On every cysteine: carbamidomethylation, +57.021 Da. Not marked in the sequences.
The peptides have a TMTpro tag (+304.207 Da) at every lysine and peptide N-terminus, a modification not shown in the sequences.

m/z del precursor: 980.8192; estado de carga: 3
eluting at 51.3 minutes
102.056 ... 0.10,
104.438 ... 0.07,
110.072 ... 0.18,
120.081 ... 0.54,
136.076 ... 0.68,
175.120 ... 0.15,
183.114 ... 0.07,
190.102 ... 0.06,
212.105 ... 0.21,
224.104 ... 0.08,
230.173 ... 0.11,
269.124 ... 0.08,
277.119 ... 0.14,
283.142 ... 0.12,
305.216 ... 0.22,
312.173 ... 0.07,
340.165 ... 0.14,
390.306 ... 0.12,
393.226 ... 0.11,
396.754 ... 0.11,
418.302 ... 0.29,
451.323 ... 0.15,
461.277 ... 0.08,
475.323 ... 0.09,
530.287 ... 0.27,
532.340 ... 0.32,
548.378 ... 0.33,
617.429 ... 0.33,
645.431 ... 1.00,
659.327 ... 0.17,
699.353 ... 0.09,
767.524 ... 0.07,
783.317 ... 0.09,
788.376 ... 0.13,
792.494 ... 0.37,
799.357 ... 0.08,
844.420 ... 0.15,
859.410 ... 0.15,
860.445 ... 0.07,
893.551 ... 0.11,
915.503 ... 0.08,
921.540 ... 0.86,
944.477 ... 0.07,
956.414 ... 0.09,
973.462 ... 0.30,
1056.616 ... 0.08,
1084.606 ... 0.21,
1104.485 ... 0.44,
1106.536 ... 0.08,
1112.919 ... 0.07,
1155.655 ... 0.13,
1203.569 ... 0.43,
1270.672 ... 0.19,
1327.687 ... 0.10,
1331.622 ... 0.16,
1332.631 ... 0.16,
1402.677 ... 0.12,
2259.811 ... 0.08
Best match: IGGIFEYADGPNAQVMNAEEHAFR
Confidence in the match: 0.99
Modified residues: only the fixed ones; Elemental formula: C124[13C]7H195N33[15N]2O40S; Calculated mass: 2939.4197 Da; Error: +5.5 ppm; Explained intensity: 79%; Backbone bonds with an ion: 21 of 23; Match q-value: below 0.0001; Source protein: Glutamate receptor ionotropic, kainate 3 (Grik3, B1AS29); Location: 38-61; Order not fixed by the main ion series: P11-N12, A22-F23
What each peak is: 175.120 = y1 +R | 393.226 = y3 +AF | 530.287 = y4 +H | 659.327 = y5 +E | 788.376 = y6 +E | 859.410 = y7 +A | 973.462 = y8 +N | 1104.485 = y9 +M | 1203.569 = y10 +V | 1331.622 = y11 +Q | 1402.677 = y12 +A | 418.302 = b1 +I | 475.323 = b2 +G | 532.340 = b3 +G | 645.431 = b4 +I | 792.494 = b5 +F | 921.540 = b6 +E | 1084.606 = b7 +Y | 1155.655 = b8 +A | 1270.672 = b9 +D | 1327.687 = b10 +G | 956.414 = y8-NH3 | 390.306 = a1 | 893.551 = a6 | 1056.616 = a7 | 212.105 = internal PN | 269.124 = internal GPN | 277.119 = internal FE | 283.142 = internal PNA | 340.165 = internal GPNA | 102.056 = imm E | 110.072 = imm H | 120.081 = imm F | 136.076 = imm Y | 305.216 = cleaved tag | 1332.631 = y11 M+1

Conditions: Sample origin: Mus musculus. Recorded for this sample: material: medial prefrontal cortex. The digestion used trypsin. Instrument | Orbitrap Fusion Lumos.